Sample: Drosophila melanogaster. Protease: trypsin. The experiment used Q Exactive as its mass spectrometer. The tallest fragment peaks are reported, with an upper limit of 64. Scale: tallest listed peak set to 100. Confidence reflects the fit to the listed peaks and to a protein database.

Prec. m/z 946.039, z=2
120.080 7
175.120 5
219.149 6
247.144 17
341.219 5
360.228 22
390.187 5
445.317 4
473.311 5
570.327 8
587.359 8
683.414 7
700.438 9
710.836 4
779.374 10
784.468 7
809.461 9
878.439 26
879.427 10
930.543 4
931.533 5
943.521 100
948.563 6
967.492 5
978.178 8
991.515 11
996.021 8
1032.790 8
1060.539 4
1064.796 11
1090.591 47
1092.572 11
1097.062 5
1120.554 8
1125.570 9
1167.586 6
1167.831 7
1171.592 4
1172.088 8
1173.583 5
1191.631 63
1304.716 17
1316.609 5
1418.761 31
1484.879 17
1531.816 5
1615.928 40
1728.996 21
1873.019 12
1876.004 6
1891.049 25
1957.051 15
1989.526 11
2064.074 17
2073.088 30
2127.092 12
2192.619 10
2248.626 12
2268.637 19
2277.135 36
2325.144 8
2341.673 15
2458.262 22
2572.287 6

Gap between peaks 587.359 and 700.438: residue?
Subtraction gives 113.079, which matches the residue mass of leucine or isoleucine (L/I) (113.084).

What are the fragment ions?
120.080 Imm-F; 175.120 y1+; 219.149 a2+; 247.144 b2+; 341.219 int. LLN; 360.228 b3+; 445.317 a4+; 473.311 b4+; 570.327 b5-NH3+; 587.359 b5+; 683.414 b6-NH3+; 700.438 b6+; 784.468 b7-NH3+; 930.543 b8-H2O+; 931.533 b8-NH3+; 943.521 y8+; 948.563 b8+; 1090.591 y9+; 1191.631 y10+; 1304.716 y11+; 1418.761 y12+

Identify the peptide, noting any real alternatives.
FVLLNLTFPSQETIIR
Confidence: 99%

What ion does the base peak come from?
It is y8+ at m/z 943.521: the last 8 residues (PSQETIIR), charge 1+.

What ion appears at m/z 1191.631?
m/z 1191.631 is assigned as y10+, that is, the last 10 residues (TFPSQETIIR), charge 1+.

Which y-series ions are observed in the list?
y1, y8, y9, y10, y11 and y12.

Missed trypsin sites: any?
No missed sites.